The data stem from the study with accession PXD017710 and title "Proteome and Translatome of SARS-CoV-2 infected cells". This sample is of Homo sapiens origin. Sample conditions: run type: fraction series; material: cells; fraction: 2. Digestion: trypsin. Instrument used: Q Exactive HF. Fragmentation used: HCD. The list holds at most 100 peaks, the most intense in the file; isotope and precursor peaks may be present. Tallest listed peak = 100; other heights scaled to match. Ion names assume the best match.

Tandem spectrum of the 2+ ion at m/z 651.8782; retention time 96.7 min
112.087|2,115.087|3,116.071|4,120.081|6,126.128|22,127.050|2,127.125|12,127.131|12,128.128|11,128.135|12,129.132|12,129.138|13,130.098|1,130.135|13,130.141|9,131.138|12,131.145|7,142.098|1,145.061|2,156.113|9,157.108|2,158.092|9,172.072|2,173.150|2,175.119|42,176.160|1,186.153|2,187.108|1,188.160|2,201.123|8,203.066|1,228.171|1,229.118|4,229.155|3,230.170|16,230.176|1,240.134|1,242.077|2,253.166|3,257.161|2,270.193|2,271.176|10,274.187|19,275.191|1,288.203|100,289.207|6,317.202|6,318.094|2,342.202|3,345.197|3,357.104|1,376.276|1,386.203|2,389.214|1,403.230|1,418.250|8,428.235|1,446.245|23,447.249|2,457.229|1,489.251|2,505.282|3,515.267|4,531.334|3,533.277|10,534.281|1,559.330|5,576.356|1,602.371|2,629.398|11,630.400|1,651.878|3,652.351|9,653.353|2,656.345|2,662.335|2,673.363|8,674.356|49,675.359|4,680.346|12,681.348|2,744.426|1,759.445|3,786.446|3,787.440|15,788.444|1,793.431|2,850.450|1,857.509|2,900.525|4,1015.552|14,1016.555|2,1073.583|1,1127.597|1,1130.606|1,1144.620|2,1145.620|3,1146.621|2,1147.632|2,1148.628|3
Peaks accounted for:
175.119: y1
288.203: y2
403.230: y3
629.398: y5
744.426: y6
857.509: y7
317.202: b1
446.245: b2
559.330: b3
674.356: b4
787.440: b5
900.525: b6
1015.552: b7
157.108: y1-H2O
158.092: y1-NH3
270.193: y2-H2O
271.176: y2-NH3
386.203: y3-NH3
428.235: b2-H2O
656.345: b4-H2O
418.250: a2
531.334: a3
759.445: a5
651.878: parent^2+
201.123: internal-ID-CO
229.118: internal-ID
342.202: internal-IDL
457.229: internal-DLLD
112.087: imm R-NH3
230.170: intact tag
126.128: reporter ion
127.125: reporter ion
127.131: reporter ion
128.128: reporter ion
128.135: reporter ion
129.132: reporter ion
129.138: reporter ion
130.135: reporter ion
130.141: reporter ion
131.138: reporter ion
131.145: reporter ion
289.207: y2 M+1
447.249: b2 M+1
630.400: y5 M+1
675.359: b4 M+1
788.444: b5 M+1
1016.555: b7 M+1
Proposed peptide: (+229.16)-SEIDLLDIR - confident, 99%
Calculated monoisotopic mass: 1301.7394 Da; Error: +1.9 ppm; Protein match: Annexin A3 (ANXA3, P12429); Protein positions: 280-288